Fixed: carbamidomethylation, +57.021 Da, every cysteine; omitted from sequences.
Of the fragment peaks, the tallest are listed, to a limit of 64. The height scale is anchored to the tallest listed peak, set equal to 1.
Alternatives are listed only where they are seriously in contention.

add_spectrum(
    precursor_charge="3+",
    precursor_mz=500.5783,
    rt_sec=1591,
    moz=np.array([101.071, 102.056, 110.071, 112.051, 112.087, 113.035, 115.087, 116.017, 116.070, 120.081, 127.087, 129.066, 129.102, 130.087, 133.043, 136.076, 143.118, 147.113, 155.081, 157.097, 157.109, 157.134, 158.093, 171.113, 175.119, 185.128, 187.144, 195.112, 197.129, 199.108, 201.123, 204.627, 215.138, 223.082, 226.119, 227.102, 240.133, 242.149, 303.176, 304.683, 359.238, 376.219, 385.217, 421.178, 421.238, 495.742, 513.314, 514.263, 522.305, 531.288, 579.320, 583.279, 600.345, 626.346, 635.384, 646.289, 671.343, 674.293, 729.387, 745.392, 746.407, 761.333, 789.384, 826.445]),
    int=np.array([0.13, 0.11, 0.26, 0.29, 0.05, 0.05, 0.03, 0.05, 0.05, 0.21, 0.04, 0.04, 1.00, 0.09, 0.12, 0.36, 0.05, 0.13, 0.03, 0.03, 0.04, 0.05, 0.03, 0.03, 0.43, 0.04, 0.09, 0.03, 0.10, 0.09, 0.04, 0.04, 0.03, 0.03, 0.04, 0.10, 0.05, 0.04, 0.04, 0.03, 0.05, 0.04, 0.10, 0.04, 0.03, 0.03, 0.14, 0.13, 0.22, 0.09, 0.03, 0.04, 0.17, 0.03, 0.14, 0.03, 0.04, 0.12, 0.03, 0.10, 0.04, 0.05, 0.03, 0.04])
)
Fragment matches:
* 175.119 = y1 +R
* 303.176 = y2 +Q
* 513.314 = y4 +PL
* 600.345 = y5 +S
* 729.387 = y6 +E
* 826.445 = y7 +P
* 385.217 = b3 +RLD
* 514.263 = b4 +Q(deam)
* 674.293 = b5 +C
* 157.109 = y1-18
* 158.093 = y1-17
* 127.087 = b2-17^2+
* 101.071 = Imm-Q
* 102.056 = Imm-E
* 112.087 = Imm-R-17
* 133.043 = Imm-C(cam)
Interpretation: RLDQ(deam)CPESPLQR
ID confidence: strong, 90%
Mass error: -4.5 ppm | Intensity explained: 27% | Protein: Keratinocyte proline-rich protein (KPRP, Q5T749) | Position in protein: 387-398 | Organism: Homo sapiens | Order not fixed by the main ion series: R1-D3, P9-L10

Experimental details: The sample is from Homo sapiens. Sample conditions: material: primary fibroblasts; treatment: untreated control; extract: nuclear protein fraction; method: LC-MS/MS Q Exactive, data-dependent, label-free. Proteins were proteolysed with trypsin. For these spectra the fragmentation method was HCD.